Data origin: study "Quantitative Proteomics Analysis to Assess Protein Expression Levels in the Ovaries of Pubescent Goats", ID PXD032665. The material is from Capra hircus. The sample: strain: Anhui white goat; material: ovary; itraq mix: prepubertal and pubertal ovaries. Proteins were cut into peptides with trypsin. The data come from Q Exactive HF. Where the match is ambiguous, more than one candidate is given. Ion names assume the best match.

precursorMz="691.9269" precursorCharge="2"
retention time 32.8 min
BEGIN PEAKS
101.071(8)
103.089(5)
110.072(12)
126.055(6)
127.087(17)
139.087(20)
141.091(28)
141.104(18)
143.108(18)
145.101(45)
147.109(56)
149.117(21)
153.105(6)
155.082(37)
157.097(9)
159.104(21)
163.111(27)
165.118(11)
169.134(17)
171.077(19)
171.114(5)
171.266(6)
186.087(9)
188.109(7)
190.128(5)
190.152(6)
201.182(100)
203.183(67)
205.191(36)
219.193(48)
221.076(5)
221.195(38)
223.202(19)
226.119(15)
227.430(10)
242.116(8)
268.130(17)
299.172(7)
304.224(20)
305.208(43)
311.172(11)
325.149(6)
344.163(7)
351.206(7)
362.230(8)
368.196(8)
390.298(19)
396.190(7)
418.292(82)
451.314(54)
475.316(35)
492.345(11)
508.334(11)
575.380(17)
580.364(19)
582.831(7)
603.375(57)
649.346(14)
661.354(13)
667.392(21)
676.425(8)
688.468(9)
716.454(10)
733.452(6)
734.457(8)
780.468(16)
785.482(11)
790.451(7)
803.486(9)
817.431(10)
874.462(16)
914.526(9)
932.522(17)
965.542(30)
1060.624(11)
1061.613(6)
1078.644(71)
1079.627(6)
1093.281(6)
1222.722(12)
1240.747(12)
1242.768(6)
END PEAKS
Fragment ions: [(418.29, "b1+"), (603.38, "b3+"), (451.31, "y1+"), (305.21, "tag ion"), (475.32, "b2+"), (965.54, "y6+"), (667.39, "y3+"), (580.36, "y2+"), (390.30, "a1+"), (932.52, "b6+"), (575.38, "a3+"), (780.47, "y4+"), (785.48, "b5-H2O+"), (716.45, "b4+"), (914.53, "b6-H2O+"), (803.49, "b5+"), (101.07, "imm Q")]
Best candidate: (+304.21)-IGQLSEK(+304.21) (90%); or (+304.21)-LGQLSEK(+304.21) (10%)
These differ only by I and L, which have the same mass.
PTMs: an iTRAQ 8-plex tag on the N-terminus and an iTRAQ 8-plex tag on K7
Calculated monoisotopic mass: 1381.8390 Da
Matched intensity: 29%
Bonds covered: 6 of 6
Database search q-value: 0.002